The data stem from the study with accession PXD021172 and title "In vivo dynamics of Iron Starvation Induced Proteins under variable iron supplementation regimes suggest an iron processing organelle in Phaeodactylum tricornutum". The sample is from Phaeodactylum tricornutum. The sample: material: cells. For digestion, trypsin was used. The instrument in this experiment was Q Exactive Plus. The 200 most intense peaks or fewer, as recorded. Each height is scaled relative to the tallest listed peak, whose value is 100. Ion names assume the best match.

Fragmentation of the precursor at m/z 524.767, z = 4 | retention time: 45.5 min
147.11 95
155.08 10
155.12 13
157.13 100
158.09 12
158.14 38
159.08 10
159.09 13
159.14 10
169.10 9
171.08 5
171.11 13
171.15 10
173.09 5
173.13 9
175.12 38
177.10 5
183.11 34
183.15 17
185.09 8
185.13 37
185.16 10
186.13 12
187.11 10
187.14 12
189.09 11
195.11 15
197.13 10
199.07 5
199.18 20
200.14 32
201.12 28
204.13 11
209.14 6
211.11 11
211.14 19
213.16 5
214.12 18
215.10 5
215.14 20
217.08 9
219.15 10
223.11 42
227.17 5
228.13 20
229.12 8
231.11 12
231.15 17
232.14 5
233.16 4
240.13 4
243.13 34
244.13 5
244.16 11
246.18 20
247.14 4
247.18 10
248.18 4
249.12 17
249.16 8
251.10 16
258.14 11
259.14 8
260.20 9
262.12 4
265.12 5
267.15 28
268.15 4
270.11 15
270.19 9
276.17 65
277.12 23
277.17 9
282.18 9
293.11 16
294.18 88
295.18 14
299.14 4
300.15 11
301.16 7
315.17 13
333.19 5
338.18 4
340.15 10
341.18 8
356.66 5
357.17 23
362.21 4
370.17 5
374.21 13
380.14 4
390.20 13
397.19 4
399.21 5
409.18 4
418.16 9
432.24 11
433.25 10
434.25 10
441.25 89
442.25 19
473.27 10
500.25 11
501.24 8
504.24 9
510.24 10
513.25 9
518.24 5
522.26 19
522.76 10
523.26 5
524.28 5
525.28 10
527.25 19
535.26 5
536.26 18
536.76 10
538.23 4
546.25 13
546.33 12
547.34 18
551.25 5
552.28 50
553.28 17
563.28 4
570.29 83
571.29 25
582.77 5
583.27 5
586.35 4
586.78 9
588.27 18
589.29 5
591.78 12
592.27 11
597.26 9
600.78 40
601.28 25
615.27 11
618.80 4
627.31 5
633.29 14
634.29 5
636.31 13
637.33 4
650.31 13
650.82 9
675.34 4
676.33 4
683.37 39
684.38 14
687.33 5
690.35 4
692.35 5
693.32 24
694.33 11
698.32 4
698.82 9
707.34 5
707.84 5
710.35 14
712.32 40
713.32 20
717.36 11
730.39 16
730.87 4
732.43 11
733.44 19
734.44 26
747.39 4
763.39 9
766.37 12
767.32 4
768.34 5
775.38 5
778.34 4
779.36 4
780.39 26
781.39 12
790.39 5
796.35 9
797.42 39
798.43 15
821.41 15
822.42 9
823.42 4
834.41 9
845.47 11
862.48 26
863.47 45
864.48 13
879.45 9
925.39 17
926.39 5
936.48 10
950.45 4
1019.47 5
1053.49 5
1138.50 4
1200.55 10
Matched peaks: y1 +K at 147.11; y2 +F at 294.18; y3 +F at 441.25; y4 +E at 570.29; y5 +I at 683.37; y6 +N at 797.42; y6^2 at 399.21; b2 +FK at 276.17; b3 +G at 333.19; b7 at 693.32; b8 +K at 821.41; b10^2 +SY at 536.26; b11 +E at 1200.55; b11^2 at 600.78; b12^2 +V at 650.31; b13^2 +N at 707.34; y4-18 at 552.28; y6-17 at 780.39; y7-17 at 879.45; b2-17 at 259.14; b3-18^2 at 158.09; b5-17 at 504.24; b10-18 at 1053.49; b10-18^2 at 527.25; b11-18^2 at 591.78; b13-18^2 at 698.32; b13-17^2 at 698.82; int(NIE) at 357.17; int(IEF) at 390.20; b2 M+1 at 277.17; y2 M+1 at 295.18; y3 M+1 at 442.25; b10^2 M+1 at 536.76; y4-18 M+1 at 553.28; y4 M+1 at 571.29; b11-18^2 M+1 at 592.27; b11^2 M+1 at 601.28; b12^2 M+1 at 650.82; y5 M+1 at 684.38; b7 M+1 at 694.33; b13^2 M+1 at 707.84; y6-17 M+1 at 781.39; y6 M+1 at 798.43; b8 M+1 at 822.42; b8 M+2 at 823.42
Putative peptide: FKGTSGDKSYEVNIEFFK (confidence 0.90)
Monoisotopic mass: 2095.0262 Da
Bonds covered: 12 of 17
Organism: Phaeodactylum tricornutum